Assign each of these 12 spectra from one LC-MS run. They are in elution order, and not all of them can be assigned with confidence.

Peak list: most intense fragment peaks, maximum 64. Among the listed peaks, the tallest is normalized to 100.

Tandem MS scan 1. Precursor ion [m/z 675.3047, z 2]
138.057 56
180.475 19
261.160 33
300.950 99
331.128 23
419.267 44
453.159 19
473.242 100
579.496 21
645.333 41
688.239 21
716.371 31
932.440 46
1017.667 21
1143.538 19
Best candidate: SDSQDTATAPN(deam)GGK [0.90]
From protein: peptidylprolyl isomerase (BTBSAS_90081, A0A1D2KYS8) | Order not fixed by the main ion series: S1-Q4, D5-T6, T8-A9, P10-N11, G12-K14
Peak labels:
138.057 56 ?
180.475 19 ?
261.160 33 y3
300.950 99 ?
331.128 23 int DSQ
419.267 44 ?
453.159 19 ?
473.242 100 y5
579.496 21 ?
645.333 41 y7
688.239 21 b7-NH3
716.371 31 y8
932.440 46 y10
1017.667 21 ?
1143.538 19 ?

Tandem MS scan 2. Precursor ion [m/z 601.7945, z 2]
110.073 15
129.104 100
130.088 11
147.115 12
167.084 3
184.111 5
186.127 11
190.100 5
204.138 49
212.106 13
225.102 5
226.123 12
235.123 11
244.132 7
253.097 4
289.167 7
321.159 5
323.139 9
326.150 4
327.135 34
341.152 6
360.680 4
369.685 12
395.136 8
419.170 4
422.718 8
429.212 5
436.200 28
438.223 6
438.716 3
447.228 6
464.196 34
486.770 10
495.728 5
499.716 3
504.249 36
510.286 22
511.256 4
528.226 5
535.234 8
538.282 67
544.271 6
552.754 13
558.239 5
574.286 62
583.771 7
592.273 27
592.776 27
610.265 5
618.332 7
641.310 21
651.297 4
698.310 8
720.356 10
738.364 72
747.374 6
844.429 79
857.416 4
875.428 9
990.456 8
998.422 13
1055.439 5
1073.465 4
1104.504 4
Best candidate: DDKPETVENR [0.90]
Order not fixed by the main ion series: T6-E8, N9-R10
Peak labels:
110.073 15 ?
129.104 100 ?
130.088 11 ?
147.115 12 ?
167.084 3 ?
184.111 5 ?
186.127 11 ?
190.100 5 ?
204.138 49 ?
212.106 13 ?
225.102 5 ?
226.123 12 ?
235.123 11 ?
244.132 7 ?
253.097 4 ?
289.167 7 y2
321.159 5 ?
323.139 9 ?
326.150 4 ?
327.135 34 ?
341.152 6 b3-H2O
360.680 4 ?
369.685 12 ?
395.136 8 ?
419.170 4 ?
422.718 8 y7 2+
429.212 5 ?
436.200 28 ?
438.223 6 ?
438.716 3 ?
447.228 6 ?
464.196 34 ?
486.770 10 y8 2+
495.728 5 ?
499.716 3 ?
504.249 36 ?
510.286 22 ?
511.256 4 ?
528.226 5 ?
535.234 8 ?
538.282 67 ?
544.271 6 ?
552.754 13 ?
558.239 5 ?
574.286 62 ?
583.771 7 ?
592.273 27 ?
592.776 27 ?
610.265 5 ?
618.332 7 y5
641.310 21 ?
651.297 4 ?
698.310 8 ?
720.356 10 ?
738.364 72 ?
747.374 6 y6
844.429 79 y7
857.416 4 ?
875.428 9 ?
990.456 8 ?
998.422 13 ?
1055.439 5 ?
1073.465 4 ?
1104.504 4 ?

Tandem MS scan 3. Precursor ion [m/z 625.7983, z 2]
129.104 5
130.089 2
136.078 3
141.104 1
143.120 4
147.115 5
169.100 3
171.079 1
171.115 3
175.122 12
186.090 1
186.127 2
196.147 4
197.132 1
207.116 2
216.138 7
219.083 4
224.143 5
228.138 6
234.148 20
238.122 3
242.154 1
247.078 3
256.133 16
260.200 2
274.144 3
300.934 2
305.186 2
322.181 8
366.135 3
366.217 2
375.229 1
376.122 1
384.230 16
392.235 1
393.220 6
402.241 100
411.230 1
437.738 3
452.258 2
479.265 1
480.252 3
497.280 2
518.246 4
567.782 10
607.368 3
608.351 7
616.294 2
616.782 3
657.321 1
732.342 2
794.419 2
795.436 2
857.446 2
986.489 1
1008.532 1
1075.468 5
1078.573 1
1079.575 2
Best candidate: DMESIRPMDR picked at isotope +1 [0.98]
From protein: Transcription-repair-coupling factor (mfd, A0A2X0SDE7) | Order not fixed by the main ion series: S4-R6, P7-D9
Peak labels:
129.104 5 ?
130.089 2 ?
136.078 3 ?
141.104 1 ?
143.120 4 ?
147.115 5 ?
169.100 3 ?
171.079 1 ?
171.115 3 ?
175.122 12 y1
186.090 1 ?
186.127 2 ?
196.147 4 ?
197.132 1 ?
207.116 2 ?
216.138 7 ?
219.083 4 a2
224.143 5 ?
228.138 6 ?
234.148 20 ?
238.122 3 ?
242.154 1 ?
247.078 3 b2
256.133 16 ?
260.200 2 ?
274.144 3 ?
300.934 2 ?
305.186 2 ?
322.181 8 ?
366.135 3 ?
366.217 2 ?
375.229 1 ?
376.122 1 b3
384.230 16 ?
392.235 1 ?
393.220 6 ?
402.241 100 ?
411.230 1 ?
437.738 3 y7 2+
452.258 2 ?
479.265 1 ?
480.252 3 ?
497.280 2 ?
518.246 4 y4
567.782 10 y9 2+
607.368 3 ?
608.351 7 ?
616.294 2 prec-H2O 2+
616.782 3 prec-NH3 2+
657.321 1 y5-NH3
732.342 2 b6
794.419 2 ?
795.436 2 ?
857.446 2 y7-NH3
986.489 1 y8-NH3
1008.532 1 ?
1075.468 5 b9
1078.573 1 ?
1079.575 2 ?

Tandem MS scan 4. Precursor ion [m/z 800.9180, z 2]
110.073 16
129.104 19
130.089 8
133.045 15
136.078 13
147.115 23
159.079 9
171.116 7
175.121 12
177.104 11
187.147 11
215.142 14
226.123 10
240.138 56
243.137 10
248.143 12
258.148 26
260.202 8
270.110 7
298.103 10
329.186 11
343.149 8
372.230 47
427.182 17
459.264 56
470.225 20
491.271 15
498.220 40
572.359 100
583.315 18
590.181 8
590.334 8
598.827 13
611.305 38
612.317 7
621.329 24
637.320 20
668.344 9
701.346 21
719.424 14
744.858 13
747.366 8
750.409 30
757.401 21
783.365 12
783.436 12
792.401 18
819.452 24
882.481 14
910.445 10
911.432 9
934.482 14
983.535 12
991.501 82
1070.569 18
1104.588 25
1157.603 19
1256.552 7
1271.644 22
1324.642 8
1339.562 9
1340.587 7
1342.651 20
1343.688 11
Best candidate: GTVANSSTYFISPQK picked at isotope +1 [0.99]
Order not fixed by the main ion series: G1-T2, F10-I11, P13-Q14
Peak labels:
110.073 16 ?
129.104 19 y1-H2O
130.089 8 y1-NH3
133.045 15 ?
136.078 13 immonium Y
147.115 23 y1
159.079 9 b2
171.116 7 ?
175.121 12 ?
177.104 11 ?
187.147 11 ?
215.142 14 ?
226.123 10 ?
240.138 56 b3-H2O
243.137 10 ?
248.143 12 ?
258.148 26 b3
260.202 8 ?
270.110 7 ?
298.103 10 ?
329.186 11 b4
343.149 8 ?
372.230 47 y3
427.182 17 ?
459.264 56 y4
470.225 20 ?
491.271 15 ?
498.220 40 ?
572.359 100 ?
583.315 18 ?
590.181 8 ?
590.334 8 ?
598.827 13 ?
611.305 38 ?
612.317 7 ?
621.329 24 ?
637.320 20 ?
668.344 9 ?
701.346 21 ?
719.424 14 y6
744.858 13 ?
747.366 8 ?
750.409 30 ?
757.401 21 ?
783.365 12 ?
783.436 12 ?
792.401 18 ?
819.452 24 ?
882.481 14 y7
910.445 10 ?
911.432 9 ?
934.482 14 ?
983.535 12 y8
991.501 82 ?
1070.569 18 y9
1104.588 25 ?
1157.603 19 y10
1256.552 7 ?
1271.644 22 y11
1324.642 8 ?
1339.562 9 ?
1340.587 7 ?
1342.651 20 ?
1343.688 11 ?

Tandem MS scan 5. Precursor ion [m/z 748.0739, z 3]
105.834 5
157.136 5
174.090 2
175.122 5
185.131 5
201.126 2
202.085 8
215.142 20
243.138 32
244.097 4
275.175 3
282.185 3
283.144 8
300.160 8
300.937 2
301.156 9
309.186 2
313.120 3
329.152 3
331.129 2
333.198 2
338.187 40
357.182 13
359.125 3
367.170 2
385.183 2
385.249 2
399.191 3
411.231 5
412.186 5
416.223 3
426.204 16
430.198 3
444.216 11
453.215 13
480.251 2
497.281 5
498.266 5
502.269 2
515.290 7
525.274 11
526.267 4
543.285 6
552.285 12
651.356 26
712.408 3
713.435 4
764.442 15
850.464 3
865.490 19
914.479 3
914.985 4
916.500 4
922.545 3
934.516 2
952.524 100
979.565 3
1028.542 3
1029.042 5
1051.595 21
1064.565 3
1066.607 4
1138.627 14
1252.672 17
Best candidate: IADIEGLETNKVDEPIIDQK picked at isotope +2 [0.25]
Peak labels:
105.834 5 ?
157.136 5 a2
174.090 2 ?
175.122 5 ?
185.131 5 b2
201.126 2 ?
202.085 8 ?
215.142 20 ?
243.138 32 ?
244.097 4 ?
275.175 3 y2
282.185 3 ?
283.144 8 ?
300.160 8 b3
300.937 2 ?
301.156 9 ?
309.186 2 ?
313.120 3 ?
329.152 3 ?
331.129 2 ?
333.198 2 ?
338.187 40 ?
357.182 13 ?
359.125 3 ?
367.170 2 ?
385.183 2 ?
385.249 2 ?
399.191 3 ?
411.231 5 ?
412.186 5 ?
416.223 3 ?
426.204 16 ?
430.198 3 ?
444.216 11 ?
453.215 13 ?
480.251 2 ?
497.281 5 ?
498.266 5 ?
502.269 2 ?
515.290 7 ?
525.274 11 ?
526.267 4 ?
543.285 6 ?
552.285 12 ?
651.356 26 ?
712.408 3 ?
713.435 4 y6
764.442 15 ?
850.464 3 ?
865.490 19 ?
914.479 3 y16 2+
914.985 4 y16 2+ isotope
916.500 4 ?
922.545 3 ?
934.516 2 ?
952.524 100 ?
979.565 3 ?
1028.542 3 y18 2+
1029.042 5 y18 2+ isotope
1051.595 21 ?
1064.565 3 ?
1066.607 4 ?
1138.627 14 ?
1252.672 17 ?

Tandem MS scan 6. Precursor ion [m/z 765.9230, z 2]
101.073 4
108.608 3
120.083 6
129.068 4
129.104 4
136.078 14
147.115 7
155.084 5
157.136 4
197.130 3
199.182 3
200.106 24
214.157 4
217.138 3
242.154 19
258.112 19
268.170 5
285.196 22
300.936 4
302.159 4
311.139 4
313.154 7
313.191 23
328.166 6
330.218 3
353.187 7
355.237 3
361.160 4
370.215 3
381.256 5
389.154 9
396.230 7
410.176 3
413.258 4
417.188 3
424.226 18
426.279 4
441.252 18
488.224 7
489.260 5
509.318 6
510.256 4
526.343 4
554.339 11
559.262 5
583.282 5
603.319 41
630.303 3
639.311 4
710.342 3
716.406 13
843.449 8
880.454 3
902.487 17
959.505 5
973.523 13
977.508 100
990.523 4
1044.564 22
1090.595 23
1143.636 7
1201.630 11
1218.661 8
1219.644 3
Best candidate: AGAIQLPIGAEDTFK [0.99]
From protein: Elongation factor G (fusA, A0A1D2JVD7) | Order not fixed by the main ion series: A1-G2, I8-G9, E11-F14
Peak labels:
101.073 4 a2
108.608 3 ?
120.083 6 immonium F
129.068 4 b2
129.104 4 y1-H2O
136.078 14 ?
147.115 7 y1
155.084 5 ?
157.136 4 ?
197.130 3 ?
199.182 3 ?
200.106 24 b3
214.157 4 int IQ-CO
217.138 3 ?
242.154 19 int IQ
258.112 19 int GAE
268.170 5 int PIG
285.196 22 a4
300.936 4 ?
302.159 4 ?
311.139 4 ?
313.154 7 ?
313.191 23 b4
328.166 6 ?
330.218 3 ?
353.187 7 ?
355.237 3 int IQL
361.160 4 ?
370.215 3 int GAIQ
381.256 5 int LPIG
389.154 9 ?
396.230 7 ?
410.176 3 ?
413.258 4 a5
417.188 3 ?
424.226 18 b5-NH3
426.279 4 int AIQL
441.252 18 b5
488.224 7 ?
489.260 5 y9 2+
509.318 6 ?
510.256 4 ?
526.343 4 a6
554.339 11 b6
559.262 5 ?
583.282 5 int PIGAED
603.319 41 ?
630.303 3 ?
639.311 4 y5
710.342 3 y6
716.406 13 ?
843.449 8 ?
880.454 3 y8
902.487 17 ?
959.505 5 y9-H2O
973.523 13 ?
977.508 100 y9
990.523 4 ?
1044.564 22 ?
1090.595 23 y10
1143.636 7 ?
1201.630 11 y11-NH3
1218.661 8 y11
1219.644 3 b13-H2O

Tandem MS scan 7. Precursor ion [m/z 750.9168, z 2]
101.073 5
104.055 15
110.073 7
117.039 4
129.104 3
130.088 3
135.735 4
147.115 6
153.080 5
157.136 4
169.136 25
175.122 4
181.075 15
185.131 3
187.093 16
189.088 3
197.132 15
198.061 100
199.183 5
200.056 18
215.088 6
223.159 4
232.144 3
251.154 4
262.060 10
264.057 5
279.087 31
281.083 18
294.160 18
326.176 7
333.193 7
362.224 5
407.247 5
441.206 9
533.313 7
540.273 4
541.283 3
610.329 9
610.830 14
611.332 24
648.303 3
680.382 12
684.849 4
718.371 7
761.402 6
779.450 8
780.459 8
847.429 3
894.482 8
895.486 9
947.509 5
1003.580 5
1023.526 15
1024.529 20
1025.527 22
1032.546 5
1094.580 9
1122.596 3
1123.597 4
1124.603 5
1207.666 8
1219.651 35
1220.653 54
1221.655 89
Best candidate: (carb)-HIIFSVANQAVMK [0.40]
Peak labels:
101.073 5 immonium Q
104.055 15 immonium M
110.073 7 immonium H
117.039 4 ?
129.104 3 y1-H2O
130.088 3 y1-NH3
135.735 4 ?
147.115 6 y1
153.080 5 a1
157.136 4 ?
169.136 25 ?
175.122 4 ?
181.075 15 b1
185.131 3 ?
187.093 16 ?
189.088 3 ?
197.132 15 ?
198.061 100 ?
199.183 5 ?
200.056 18 ?
215.088 6 ?
223.159 4 ?
232.144 3 ?
251.154 4 ?
262.060 10 ?
264.057 5 ?
279.087 31 ?
281.083 18 ?
294.160 18 b2
326.176 7 ?
333.193 7 ?
362.224 5 ?
407.247 5 b3
441.206 9 ?
533.313 7 ?
540.273 4 ?
541.283 3 ?
610.329 9 ?
610.830 14 ?
611.332 24 ?
648.303 3 ?
680.382 12 ?
684.849 4 ?
718.371 7 ?
761.402 6 y7
779.450 8 ?
780.459 8 ?
847.429 3 ?
894.482 8 ?
895.486 9 ?
947.509 5 y9
1003.580 5 ?
1023.526 15 ?
1024.529 20 ?
1025.527 22 ?
1032.546 5 ?
1094.580 9 y10
1122.596 3 ?
1123.597 4 ?
1124.603 5 b10
1207.666 8 y11
1219.651 35 ?
1220.653 54 ?
1221.655 89 ?

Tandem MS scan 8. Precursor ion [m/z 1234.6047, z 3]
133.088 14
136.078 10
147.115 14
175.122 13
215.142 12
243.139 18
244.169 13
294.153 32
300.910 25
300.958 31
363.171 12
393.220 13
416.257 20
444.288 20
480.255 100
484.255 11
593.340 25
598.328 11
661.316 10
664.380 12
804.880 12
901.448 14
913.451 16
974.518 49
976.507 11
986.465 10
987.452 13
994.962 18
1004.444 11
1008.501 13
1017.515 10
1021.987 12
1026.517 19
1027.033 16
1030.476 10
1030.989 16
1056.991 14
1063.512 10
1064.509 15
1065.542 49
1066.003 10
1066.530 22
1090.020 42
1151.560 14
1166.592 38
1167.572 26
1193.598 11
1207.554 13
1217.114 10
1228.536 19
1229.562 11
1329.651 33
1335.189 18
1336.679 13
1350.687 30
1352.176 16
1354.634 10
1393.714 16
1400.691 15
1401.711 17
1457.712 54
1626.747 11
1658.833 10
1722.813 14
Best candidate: AMTELN(deam)GHATSNPTSIAQYAALGAYTGDQTAISVM(ox)K picked at isotope +1 [0.75]; or AMTELNGHATSN(deam)PTSIAQYAALGAYTGDQTAISVM(ox)K picked at isotope +1 [0.10]
From protein: Aminotransferase (aspB, A0A1D2K806)
Peak labels under the best match:
133.088 14 ?
136.078 10 immonium Y
147.115 14 y1
175.122 13 ?
215.142 12 int EL-CO
243.139 18 int EL
244.169 13 ?
294.153 32 y2
300.910 25 ?
300.958 31 ?
363.171 12 int AQY
393.220 13 y3
416.257 20 y4-CH4SO
444.288 20 ?
480.255 100 y4
484.255 11 ?
593.340 25 y5
598.328 11 int PTSIAQ
661.316 10 ?
664.380 12 y6
804.880 12 b16-H2O 2+
901.448 14 ?
913.451 16 b18 2+
974.518 49 ?
976.507 11 ?
986.465 10 b19-NH3 2+
987.452 13 ?
994.962 18 b19 2+
1004.444 11 ?
1008.501 13 y9
1017.515 10 ?
1021.987 12 b20-NH3 2+
1026.517 19 ?
1027.033 16 ?
1030.476 10 b20 2+
1030.989 16 ?
1056.991 14 b21-H2O 2+
1063.512 10 ?
1064.509 15 ?
1065.542 49 y10
1066.003 10 b21 2+
1066.530 22 ?
1090.020 42 ?
1151.560 14 ?
1166.592 38 y11
1167.572 26 ?
1193.598 11 ?
1207.554 13 ?
1217.114 10 ?
1228.536 19 b12
1229.562 11 ?
1329.651 33 y12
1335.189 18 ?
1336.679 13 ?
1350.687 30 ?
1352.176 16 ?
1354.634 10 ?
1393.714 16 y14-CH4SO
1400.691 15 y13
1401.711 17 ?
1457.712 54 y14
1626.747 11 b16
1658.833 10 ?
1722.813 14 ?

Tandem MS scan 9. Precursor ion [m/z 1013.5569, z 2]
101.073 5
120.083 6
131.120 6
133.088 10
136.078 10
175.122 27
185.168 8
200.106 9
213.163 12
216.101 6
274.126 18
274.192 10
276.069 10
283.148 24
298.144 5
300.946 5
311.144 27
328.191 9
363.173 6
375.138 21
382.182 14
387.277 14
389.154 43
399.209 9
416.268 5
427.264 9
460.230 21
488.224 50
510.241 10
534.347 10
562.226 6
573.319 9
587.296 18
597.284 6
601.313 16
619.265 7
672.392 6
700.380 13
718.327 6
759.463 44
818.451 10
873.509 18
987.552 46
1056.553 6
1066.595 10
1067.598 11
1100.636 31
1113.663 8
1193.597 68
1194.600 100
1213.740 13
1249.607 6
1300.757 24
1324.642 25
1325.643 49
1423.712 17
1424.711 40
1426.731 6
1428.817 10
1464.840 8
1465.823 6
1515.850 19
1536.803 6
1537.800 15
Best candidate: FYAQSQSLINNPQFLVR picked at isotope +1 [0.90]
From protein: TetR/AcrR family transcriptional regulator (CNY62_08620, A0A1D2LXV7) | Order not fixed by the main ion series: F1-Y2, S7-L8, P12-Q13
Peak labels:
101.073 5 immonium Q
120.083 6 immonium F
131.120 6 ?
133.088 10 ?
136.078 10 immonium Y
175.122 27 y1
185.168 8 ?
200.106 9 ?
213.163 12 ?
216.101 6 ?
274.126 18 ?
274.192 10 y2
276.069 10 ?
283.148 24 a2
298.144 5 ?
300.946 5 ?
311.144 27 b2
328.191 9 ?
363.173 6 int YAQ
375.138 21 ?
382.182 14 b3
387.277 14 y3
389.154 43 ?
399.209 9 ?
416.268 5 ?
427.264 9 ?
460.230 21 ?
488.224 50 ?
510.241 10 b4
534.347 10 y4
562.226 6 ?
573.319 9 ?
587.296 18 ?
597.284 6 ?
601.313 16 ?
619.265 7 ?
672.392 6 ?
700.380 13 ?
718.327 6 ?
759.463 44 y6
818.451 10 ?
873.509 18 y7
987.552 46 y8
1056.553 6 ?
1066.595 10 ?
1067.598 11 ?
1100.636 31 y9
1113.663 8 ?
1193.597 68 ?
1194.600 100 ?
1213.740 13 ?
1249.607 6 b11-NH3
1300.757 24 y11
1324.642 25 ?
1325.643 49 ?
1423.712 17 ?
1424.711 40 ?
1426.731 6 ?
1428.817 10 y12
1464.840 8 ?
1465.823 6 ?
1515.850 19 y13
1536.803 6 ?
1537.800 15 ?

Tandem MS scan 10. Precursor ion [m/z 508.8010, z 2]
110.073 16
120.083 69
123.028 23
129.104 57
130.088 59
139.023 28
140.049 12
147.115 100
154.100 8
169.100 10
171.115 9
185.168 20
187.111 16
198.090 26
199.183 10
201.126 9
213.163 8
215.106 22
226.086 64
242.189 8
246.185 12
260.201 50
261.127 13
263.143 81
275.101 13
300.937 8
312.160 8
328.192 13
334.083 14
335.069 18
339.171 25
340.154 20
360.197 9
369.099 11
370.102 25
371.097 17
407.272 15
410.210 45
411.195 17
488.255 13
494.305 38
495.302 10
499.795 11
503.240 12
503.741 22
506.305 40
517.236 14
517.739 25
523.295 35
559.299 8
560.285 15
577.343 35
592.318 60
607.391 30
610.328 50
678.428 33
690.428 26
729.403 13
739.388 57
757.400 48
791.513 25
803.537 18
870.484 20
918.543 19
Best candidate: QD(-h2o)LALSFLK [0.90]
From protein: Phosphoglycerate kinase (pgk, A0A1D2KJJ8) | Order not fixed by the main ion series: Q1-D2
Peak labels:
110.073 16 ?
120.083 69 immonium F
123.028 23 ?
129.104 57 y1-H2O
130.088 59 y1-NH3
139.023 28 ?
140.049 12 ?
147.115 100 y1
154.100 8 ?
169.100 10 ?
171.115 9 ?
185.168 20 ?
187.111 16 ?
198.090 26 a2
199.183 10 ?
201.126 9 int LS
213.163 8 ?
215.106 22 ?
226.086 64 b2
242.189 8 y2-H2O
246.185 12 ?
260.201 50 y2
261.127 13 ?
263.143 81 ?
275.101 13 ?
300.937 8 ?
312.160 8 ?
328.192 13 ?
334.083 14 ?
335.069 18 ?
339.171 25 b3
340.154 20 ?
360.197 9 ?
369.099 11 ?
370.102 25 ?
371.097 17 ?
407.272 15 y3
410.210 45 b4
411.195 17 ?
488.255 13 ?
494.305 38 y4
495.302 10 a5
499.795 11 prec-H2O 2+
503.240 12 ?
503.741 22 ?
506.305 40 ?
517.236 14 ?
517.739 25 ?
523.295 35 b5
559.299 8 ?
560.285 15 ?
577.343 35 ?
592.318 60 b6-H2O
607.391 30 y5
610.328 50 b6
678.428 33 y6
690.428 26 ?
729.403 13 a7
739.388 57 b7-H2O
757.400 48 b7
791.513 25 y7
803.537 18 ?
870.484 20 b8
918.543 19 ?

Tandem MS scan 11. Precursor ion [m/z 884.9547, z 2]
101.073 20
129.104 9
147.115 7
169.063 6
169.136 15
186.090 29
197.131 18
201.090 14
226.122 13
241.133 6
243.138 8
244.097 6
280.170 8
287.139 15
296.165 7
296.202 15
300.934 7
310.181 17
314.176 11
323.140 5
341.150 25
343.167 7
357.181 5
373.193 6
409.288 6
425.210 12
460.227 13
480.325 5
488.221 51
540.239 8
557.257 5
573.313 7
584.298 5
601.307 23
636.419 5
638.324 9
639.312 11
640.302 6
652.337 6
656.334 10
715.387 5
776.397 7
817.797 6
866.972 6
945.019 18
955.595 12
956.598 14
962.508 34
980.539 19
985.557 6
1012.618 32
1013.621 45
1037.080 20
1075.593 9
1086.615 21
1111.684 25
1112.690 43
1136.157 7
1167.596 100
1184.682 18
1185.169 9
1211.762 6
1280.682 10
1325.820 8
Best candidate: DPQFIPFFGSSELQR picked at isotope +1 [0.70]
Peak labels:
101.073 20 immonium Q
129.104 9 ?
147.115 7 ?
169.063 6 ?
169.136 15 ?
186.090 29 ?
197.131 18 ?
201.090 14 ?
226.122 13 ?
241.133 6 ?
243.138 8 ?
244.097 6 ?
280.170 8 ?
287.139 15 ?
296.165 7 ?
296.202 15 ?
300.934 7 ?
310.181 17 ?
314.176 11 ?
323.140 5 b3-H2O
341.150 25 b3
343.167 7 ?
357.181 5 ?
373.193 6 int PQF
409.288 6 ?
425.210 12 ?
460.227 13 a4
480.325 5 ?
488.221 51 b4
540.239 8 ?
557.257 5 ?
573.313 7 a5
584.298 5 y10 2+
601.307 23 b5
636.419 5 ?
638.324 9 ?
639.312 11 ?
640.302 6 ?
652.337 6 ?
656.334 10 ?
715.387 5 ?
776.397 7 y7
817.797 6 ?
866.972 6 ?
945.019 18 ?
955.595 12 ?
956.598 14 ?
962.508 34 ?
980.539 19 ?
985.557 6 ?
1012.618 32 ?
1013.621 45 ?
1037.080 20 ?
1075.593 9 ?
1086.615 21 ?
1111.684 25 ?
1112.690 43 ?
1136.157 7 ?
1167.596 100 y10
1184.682 18 ?
1185.169 9 ?
1211.762 6 ?
1280.682 10 y11
1325.820 8 ?

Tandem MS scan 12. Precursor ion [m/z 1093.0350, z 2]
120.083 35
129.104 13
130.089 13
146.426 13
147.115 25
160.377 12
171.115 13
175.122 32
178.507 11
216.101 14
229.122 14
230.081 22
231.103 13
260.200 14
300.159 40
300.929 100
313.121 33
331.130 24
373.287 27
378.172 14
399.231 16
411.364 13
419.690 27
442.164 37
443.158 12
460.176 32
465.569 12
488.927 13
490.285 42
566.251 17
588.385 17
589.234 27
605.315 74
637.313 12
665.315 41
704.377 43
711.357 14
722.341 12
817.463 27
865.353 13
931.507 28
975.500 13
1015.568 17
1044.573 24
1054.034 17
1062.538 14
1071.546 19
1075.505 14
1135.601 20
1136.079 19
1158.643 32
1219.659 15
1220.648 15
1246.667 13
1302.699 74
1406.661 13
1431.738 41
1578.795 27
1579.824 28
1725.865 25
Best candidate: DNTEFFEGSNLNLVDW(ox)LR [0.75]
Peak labels:
120.083 35 immonium F
129.104 13 ?
130.089 13 ?
146.426 13 ?
147.115 25 ?
160.377 12 ?
171.115 13 ?
175.122 32 y1
178.507 11 ?
216.101 14 int NT
229.122 14 ?
230.081 22 b2
231.103 13 int TE
260.200 14 ?
300.159 40 ?
300.929 100 ?
313.121 33 b3-H2O
331.130 24 b3
373.287 27 ?
378.172 14 int TEF
399.231 16 ?
411.364 13 ?
419.690 27 ?
442.164 37 b4-H2O
443.158 12 ?
460.176 32 b4
465.569 12 ?
488.927 13 ?
490.285 42 y3
566.251 17 ?
588.385 17 ?
589.234 27 b5-H2O
605.315 74 y4
637.313 12 ?
665.315 41 ?
704.377 43 y5
711.357 14 ?
722.341 12 ?
817.463 27 y6
865.353 13 b7-H2O
931.507 28 y7
975.500 13 ?
1015.568 17 ?
1044.573 24 y8
1054.034 17 ?
1062.538 14 ?
1071.546 19 ?
1075.505 14 ?
1135.601 20 ?
1136.079 19 ?
1158.643 32 y9
1219.659 15 ?
1220.648 15 ?
1246.667 13 ?
1302.699 74 y11
1406.661 13 ?
1431.738 41 y12
1578.795 27 y13
1579.824 28 ?
1725.865 25 y14

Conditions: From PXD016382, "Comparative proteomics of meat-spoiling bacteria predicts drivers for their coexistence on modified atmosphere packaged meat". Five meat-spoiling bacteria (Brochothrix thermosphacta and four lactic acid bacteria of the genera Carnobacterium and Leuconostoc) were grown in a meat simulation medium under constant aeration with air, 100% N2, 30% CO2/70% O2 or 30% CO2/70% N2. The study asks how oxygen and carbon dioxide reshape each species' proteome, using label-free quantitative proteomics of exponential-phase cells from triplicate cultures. Experimental condition: material: bacterial cells; medium: meat simulation medium; time: exponential growth phase. The enzyme used for digestion was trypsin. For these measurements the instrument was Q Exactive HF-X and fragmentation was done by HCD.